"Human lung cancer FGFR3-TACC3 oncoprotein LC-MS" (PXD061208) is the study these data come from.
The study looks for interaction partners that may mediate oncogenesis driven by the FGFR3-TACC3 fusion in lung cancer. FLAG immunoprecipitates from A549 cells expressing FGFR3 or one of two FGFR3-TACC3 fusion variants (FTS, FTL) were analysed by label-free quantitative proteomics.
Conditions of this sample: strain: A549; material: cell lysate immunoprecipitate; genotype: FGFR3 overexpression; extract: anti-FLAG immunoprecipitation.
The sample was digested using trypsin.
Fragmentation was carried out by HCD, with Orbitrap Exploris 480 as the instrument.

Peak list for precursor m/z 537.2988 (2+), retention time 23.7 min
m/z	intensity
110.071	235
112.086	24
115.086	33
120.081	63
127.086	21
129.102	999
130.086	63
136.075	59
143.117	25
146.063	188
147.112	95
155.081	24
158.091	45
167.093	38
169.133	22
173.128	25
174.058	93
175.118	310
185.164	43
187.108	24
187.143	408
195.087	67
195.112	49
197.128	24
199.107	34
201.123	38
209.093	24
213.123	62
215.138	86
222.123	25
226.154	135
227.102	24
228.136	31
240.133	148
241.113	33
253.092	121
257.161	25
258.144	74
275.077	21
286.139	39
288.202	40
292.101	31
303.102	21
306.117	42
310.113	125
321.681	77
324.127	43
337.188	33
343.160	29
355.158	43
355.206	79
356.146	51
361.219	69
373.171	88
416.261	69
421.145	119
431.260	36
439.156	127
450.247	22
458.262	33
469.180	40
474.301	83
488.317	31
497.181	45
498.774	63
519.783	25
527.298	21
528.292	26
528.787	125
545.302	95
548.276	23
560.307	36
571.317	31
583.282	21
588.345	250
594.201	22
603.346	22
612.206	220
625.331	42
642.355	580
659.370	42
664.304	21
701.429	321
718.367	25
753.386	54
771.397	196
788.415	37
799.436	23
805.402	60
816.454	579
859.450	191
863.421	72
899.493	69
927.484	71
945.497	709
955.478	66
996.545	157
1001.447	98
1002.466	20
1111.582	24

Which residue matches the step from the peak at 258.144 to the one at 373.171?
The spacing of 115.027 matches aspartate (D), whose residue mass is 115.027.

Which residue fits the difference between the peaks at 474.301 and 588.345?
Subtraction gives 114.044, which matches the residue mass of asparagine (N) (114.043).

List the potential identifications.
KEDINLSVR
Match confidence: 99%

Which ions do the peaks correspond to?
[(175.118, "y1"), (361.219, "y3"), (474.301, "y4"), (588.345, "y5"), (701.429, "y6"), (816.454, "y7"), (945.497, "y8"), (258.144, "b2"), (373.171, "b3"), (450.247, "b8++"), (158.091, "y1-NH3"), (257.161, "y2-NH3"), (571.317, "y5-NH3"), (799.436, "y7-NH3"), (927.484, "y8-H2O"), (240.133, "b2-H2O"), (355.158, "b3-H2O"), (356.146, "b3-NH3"), (528.292, "prec-H2O++"), (528.787, "prec-NH3++"), (343.160, "int DIN"), (112.086, "imm(R-NH3)")]

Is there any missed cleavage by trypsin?
n = 1; after K1.

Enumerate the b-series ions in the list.
b2, b3 and b8.